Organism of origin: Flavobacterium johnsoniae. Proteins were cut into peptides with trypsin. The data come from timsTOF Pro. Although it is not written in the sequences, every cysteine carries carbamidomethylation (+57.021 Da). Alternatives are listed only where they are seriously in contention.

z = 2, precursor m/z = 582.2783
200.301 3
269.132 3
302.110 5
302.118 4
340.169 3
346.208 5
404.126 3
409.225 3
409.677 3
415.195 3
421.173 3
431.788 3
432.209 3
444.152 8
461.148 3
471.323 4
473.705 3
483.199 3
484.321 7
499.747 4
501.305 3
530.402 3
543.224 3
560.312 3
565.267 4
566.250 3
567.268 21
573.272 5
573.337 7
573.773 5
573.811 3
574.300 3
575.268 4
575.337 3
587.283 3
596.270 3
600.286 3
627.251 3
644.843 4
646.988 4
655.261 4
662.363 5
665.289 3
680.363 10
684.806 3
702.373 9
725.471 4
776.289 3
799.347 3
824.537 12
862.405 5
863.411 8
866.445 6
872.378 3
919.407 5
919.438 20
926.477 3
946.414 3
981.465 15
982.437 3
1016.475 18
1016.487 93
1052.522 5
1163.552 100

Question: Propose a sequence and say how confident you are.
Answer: FPGCENLQAK
Confidence: 0.99

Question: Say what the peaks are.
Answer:
- 1163.55: prec
- 1016.49: y_9
- 919.44: y_8
- 702.37: y_6
- 573.34: y_5
- 346.21: y_3
- 862.41: y_7
- 573.77: prec-NH3++
- 573.27: prec-H2O++
- 499.75: y_9-H2O++
- 404.13: internal-CEN
- 946.41: b_8
- 461.15: internal-GCEN

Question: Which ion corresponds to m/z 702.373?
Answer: The ion y_6 accounts for m/z 702.373: the last 6 residues (ENLQAK), charge 1+.

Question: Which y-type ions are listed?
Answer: y3, y5, y6, y7, y8 and y9.

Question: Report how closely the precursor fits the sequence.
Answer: With a calculated m/z of 582.2793, the error comes to -1.8 ppm.

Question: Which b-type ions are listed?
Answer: b8.